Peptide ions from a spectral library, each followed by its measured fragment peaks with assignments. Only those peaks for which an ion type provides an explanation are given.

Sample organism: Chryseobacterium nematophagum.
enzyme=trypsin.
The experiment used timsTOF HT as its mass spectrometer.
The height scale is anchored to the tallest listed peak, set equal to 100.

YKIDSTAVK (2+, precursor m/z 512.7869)
• moz 246.180, intensity 2, label y2
• moz 275.136, intensity 2, label b2-NH3
• moz 292.163, intensity 2, label b2
• moz 316.151, intensity 2, label IDS internal
• moz 359.192, intensity 4, label STAV internal
• moz 375.153, intensity 7, label DSTA internal
• moz 405.250, intensity 6, label b3
• moz 418.265, intensity 2, label y4
• moz 505.298, intensity 13, label y5
• moz 520.274, intensity 3, label b4
• moz 602.315, intensity 3, label y6-H2O
• moz 620.325, intensity 34, label y6
• moz 715.395, intensity 6, label y7-H2O
• moz 733.410, intensity 100, label y7
• moz 779.391, intensity 3, label b7
• moz 843.488, intensity 2, label y8-H2O
• moz 844.481, intensity 6, label y8-NH3
• moz 861.505, intensity 38, label y8
• moz 878.464, intensity 2, label b8
• moz 1024.568, intensity 25, label prec
Probability correct: 99%

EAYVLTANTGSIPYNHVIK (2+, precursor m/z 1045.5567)
• moz 364.149, intensity 38, label b3
• moz 435.223, intensity 11, label a4
• moz 463.219, intensity 40, label b4
• moz 576.304, intensity 24, label b5
• moz 610.368, intensity 9, label y5
• moz 611.295, intensity 9, label PYNHV internal
• moz 659.343, intensity 14, label b6-H2O
• moz 677.352, intensity 20, label b6
• moz 724.377, intensity 12, label PYNHVI internal
• moz 730.377, intensity 21, label b7-H2O
• moz 748.387, intensity 24, label b7
• moz 814.447, intensity 13, label y15++
• moz 862.424, intensity 10, label b8
• moz 870.483, intensity 100, label y7
• moz 963.483, intensity 12, label b9
• moz 1002.492, intensity 10, label b10-H2O
• moz 1036.547, intensity 23, label prec-H2O++
• moz 1037.048, intensity 45, label prec-NH3++
• moz 1127.620, intensity 35, label y10
• moz 1202.611, intensity 24, label b12-H2O
• moz 1228.667, intensity 18, label y11
• moz 1342.712, intensity 31, label y12
• moz 1413.748, intensity 23, label y13
• moz 1514.801, intensity 46, label y14
• moz 1610.862, intensity 10, label y15-NH3
• moz 1726.944, intensity 13, label y16
• moz 1890.021, intensity 16, label y17
Probability correct: 99%

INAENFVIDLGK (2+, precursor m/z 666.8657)
• moz 315.132, intensity 15, label NAE internal
• moz 317.213, intensity 24, label y3
• moz 432.241, intensity 27, label y4
• moz 545.325, intensity 57, label y5
• moz 644.398, intensity 100, label y6
• moz 672.299, intensity 17, label b6-NH3
• moz 791.470, intensity 24, label y7
• moz 905.508, intensity 69, label y8
• moz 1034.556, intensity 59, label y9
• moz 1105.595, intensity 38, label y10
• moz 1106.592, intensity 41, label y10 M+1
• moz 1219.625, intensity 11, label y11
Probability correct: 99%